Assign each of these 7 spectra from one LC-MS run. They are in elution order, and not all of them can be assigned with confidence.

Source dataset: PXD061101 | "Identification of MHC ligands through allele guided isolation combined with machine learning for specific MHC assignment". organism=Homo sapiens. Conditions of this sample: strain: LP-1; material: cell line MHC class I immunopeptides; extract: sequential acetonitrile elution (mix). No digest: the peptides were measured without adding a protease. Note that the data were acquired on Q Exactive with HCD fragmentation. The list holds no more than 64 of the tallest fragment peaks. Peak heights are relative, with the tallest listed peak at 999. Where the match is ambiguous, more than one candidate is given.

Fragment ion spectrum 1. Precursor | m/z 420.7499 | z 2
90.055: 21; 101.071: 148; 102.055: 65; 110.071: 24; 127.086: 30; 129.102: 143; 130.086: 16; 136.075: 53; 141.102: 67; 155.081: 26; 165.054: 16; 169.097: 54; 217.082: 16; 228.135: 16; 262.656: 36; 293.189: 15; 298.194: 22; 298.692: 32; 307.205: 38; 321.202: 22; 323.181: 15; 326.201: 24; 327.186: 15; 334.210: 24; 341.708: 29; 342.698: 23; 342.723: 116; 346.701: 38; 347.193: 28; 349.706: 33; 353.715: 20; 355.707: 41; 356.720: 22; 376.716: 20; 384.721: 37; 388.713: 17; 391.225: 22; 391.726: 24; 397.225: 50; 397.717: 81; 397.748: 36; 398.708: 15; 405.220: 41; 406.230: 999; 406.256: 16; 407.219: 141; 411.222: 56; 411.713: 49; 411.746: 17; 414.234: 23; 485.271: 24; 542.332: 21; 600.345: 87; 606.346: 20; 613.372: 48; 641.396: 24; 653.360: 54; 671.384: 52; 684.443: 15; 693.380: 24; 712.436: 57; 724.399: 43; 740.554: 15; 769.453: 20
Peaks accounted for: y7 at 613.372; y8 +V at 712.436; b2 +QV at 228.135; b4 +SV at 414.234; b5 +A at 485.271; b7 +PA at 653.360; a1 at 101.071; p-H2O++ at 411.746
Peptide: QVSVAPAGL-(amid)
Match probability: 35%
Could also be: KLNAGQIP [5%]
More than one sequence is compatible with the scan.

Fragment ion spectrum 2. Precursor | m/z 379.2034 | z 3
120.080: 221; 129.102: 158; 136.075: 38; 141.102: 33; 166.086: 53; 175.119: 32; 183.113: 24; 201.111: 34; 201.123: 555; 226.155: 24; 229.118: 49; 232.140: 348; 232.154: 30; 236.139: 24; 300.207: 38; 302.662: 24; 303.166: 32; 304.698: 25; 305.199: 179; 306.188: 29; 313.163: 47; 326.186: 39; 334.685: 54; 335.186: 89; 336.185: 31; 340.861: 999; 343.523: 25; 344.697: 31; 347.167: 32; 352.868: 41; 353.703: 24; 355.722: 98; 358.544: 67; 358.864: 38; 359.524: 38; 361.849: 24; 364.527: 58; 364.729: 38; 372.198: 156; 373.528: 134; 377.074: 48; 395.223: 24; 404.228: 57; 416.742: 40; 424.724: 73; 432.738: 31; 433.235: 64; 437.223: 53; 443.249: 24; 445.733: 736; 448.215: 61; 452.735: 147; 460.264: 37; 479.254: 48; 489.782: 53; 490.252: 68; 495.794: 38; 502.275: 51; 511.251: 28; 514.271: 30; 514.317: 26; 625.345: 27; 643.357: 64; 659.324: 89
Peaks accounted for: nothing assigned
Peptide: no confident match

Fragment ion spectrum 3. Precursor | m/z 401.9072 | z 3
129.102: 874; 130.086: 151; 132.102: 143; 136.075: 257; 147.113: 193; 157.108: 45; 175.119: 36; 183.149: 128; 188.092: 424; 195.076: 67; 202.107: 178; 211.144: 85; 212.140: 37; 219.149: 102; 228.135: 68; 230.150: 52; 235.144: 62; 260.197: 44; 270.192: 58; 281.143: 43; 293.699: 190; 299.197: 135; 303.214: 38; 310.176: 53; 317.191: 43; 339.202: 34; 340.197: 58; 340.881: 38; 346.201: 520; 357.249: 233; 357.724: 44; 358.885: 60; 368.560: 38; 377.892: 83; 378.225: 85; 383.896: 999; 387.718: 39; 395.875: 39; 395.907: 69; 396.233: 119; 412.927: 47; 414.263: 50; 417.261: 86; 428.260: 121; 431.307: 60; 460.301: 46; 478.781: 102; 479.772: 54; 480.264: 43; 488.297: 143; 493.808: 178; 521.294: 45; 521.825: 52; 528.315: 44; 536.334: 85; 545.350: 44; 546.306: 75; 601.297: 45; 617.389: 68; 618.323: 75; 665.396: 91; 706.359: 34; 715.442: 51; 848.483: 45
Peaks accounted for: y1 +K at 147.113; y2 +L at 260.197; y3 +P at 357.249; y5++ +TK at 293.699; y7 +FD at 848.483; b5 at 618.323; y1-H2O at 129.102; y1-NH3 at 130.086; y8-H2O++ at 479.772; y8-NH3++ at 480.264; b2-NH3 at 211.144; b3-NH3 at 339.202; b5-NH3 at 601.297; p-H2O+++ at 395.907; p-NH3+++ at 396.233
Peptide: KVQFDTKPLK
Match probability: 95%
Could also be: none
PTMs: none
Protein: NFX1-type zinc finger-containing protein 1 (ZNFX1, Q9P2E3)

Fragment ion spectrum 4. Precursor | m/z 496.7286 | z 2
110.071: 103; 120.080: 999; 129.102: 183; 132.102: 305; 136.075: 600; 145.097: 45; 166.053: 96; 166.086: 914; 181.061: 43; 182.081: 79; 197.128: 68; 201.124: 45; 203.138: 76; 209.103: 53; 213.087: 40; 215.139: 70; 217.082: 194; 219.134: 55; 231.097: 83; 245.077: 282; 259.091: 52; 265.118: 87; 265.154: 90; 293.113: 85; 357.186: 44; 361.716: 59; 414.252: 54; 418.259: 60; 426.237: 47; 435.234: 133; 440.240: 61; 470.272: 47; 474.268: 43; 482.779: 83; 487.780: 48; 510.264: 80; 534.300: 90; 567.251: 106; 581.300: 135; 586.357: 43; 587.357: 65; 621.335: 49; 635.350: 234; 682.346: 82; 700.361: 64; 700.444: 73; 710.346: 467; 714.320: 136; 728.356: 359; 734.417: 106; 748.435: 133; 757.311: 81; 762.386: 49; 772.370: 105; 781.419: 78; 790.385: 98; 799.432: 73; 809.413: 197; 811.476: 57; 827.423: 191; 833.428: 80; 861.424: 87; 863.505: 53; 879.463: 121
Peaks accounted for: nothing assigned
Peptide: not identified

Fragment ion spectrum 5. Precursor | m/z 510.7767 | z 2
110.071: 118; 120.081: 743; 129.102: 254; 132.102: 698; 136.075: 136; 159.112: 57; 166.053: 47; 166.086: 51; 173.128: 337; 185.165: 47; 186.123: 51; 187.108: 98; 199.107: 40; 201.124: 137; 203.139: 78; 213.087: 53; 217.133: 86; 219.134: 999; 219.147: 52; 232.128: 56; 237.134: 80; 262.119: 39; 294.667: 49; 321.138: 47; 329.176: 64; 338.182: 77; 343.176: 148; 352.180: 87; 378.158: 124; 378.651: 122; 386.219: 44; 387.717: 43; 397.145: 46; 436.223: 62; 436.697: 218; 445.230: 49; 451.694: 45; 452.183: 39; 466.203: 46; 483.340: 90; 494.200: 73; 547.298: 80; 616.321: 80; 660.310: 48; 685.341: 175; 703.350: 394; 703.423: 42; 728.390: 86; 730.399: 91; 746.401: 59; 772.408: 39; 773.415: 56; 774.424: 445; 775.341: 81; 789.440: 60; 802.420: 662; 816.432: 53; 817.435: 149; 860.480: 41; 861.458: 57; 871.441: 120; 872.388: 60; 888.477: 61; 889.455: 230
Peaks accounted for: y1 +I at 132.102; y2 +S at 219.134; b2 +TP at 199.107; b5 +RNF at 616.321; b6 +S at 703.350; b6++ at 352.180; b7 +V at 802.420; b8 +S at 889.455; b8++ at 445.230; y2-H2O at 201.124; b3-NH3 at 338.182; b6-H2O at 685.341; b6-H2O++ at 343.176; b8-H2O at 871.441; b8-H2O++ at 436.223; a7 at 774.424; a8 at 861.458; internal SV-CO at 159.112; internal SV at 187.108; internal NF at 262.119; Imm-F at 120.081
Peptide: TPRNFSVSI
Match probability: 90%
Could also be: none
PTMs: none
Protein: Platelet-derived growth factor C (PDGFC, Q9NRA1)

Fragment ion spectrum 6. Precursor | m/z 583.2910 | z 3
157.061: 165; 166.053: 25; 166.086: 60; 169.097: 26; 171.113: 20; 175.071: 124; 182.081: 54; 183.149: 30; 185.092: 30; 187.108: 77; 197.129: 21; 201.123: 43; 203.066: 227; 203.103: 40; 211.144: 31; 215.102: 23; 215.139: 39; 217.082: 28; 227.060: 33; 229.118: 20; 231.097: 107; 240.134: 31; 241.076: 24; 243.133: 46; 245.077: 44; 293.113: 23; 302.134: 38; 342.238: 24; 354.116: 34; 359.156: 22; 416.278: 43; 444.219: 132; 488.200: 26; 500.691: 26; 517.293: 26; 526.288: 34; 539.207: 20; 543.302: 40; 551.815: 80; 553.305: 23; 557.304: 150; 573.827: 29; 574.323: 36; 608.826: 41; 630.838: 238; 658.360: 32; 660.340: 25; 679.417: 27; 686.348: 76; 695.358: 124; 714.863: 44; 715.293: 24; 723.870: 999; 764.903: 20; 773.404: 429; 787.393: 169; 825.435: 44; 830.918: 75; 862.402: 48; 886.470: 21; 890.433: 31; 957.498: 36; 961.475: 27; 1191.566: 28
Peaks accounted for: nothing assigned
Peptide: no reliable match

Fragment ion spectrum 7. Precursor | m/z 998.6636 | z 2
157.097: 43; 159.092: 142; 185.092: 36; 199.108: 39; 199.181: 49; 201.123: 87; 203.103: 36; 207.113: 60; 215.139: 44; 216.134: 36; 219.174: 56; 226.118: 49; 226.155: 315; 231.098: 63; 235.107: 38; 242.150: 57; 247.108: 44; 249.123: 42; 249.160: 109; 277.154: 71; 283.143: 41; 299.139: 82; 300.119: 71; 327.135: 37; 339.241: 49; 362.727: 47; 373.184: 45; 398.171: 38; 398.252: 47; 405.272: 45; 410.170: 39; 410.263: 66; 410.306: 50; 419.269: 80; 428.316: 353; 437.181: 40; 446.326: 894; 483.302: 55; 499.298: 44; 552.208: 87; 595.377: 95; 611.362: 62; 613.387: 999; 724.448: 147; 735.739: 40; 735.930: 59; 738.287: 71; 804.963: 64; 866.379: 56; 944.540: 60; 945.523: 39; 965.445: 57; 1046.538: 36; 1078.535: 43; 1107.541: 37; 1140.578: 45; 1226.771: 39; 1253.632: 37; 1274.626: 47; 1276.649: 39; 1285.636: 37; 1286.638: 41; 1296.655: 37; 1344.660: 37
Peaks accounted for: nothing assigned
Peptide: not identified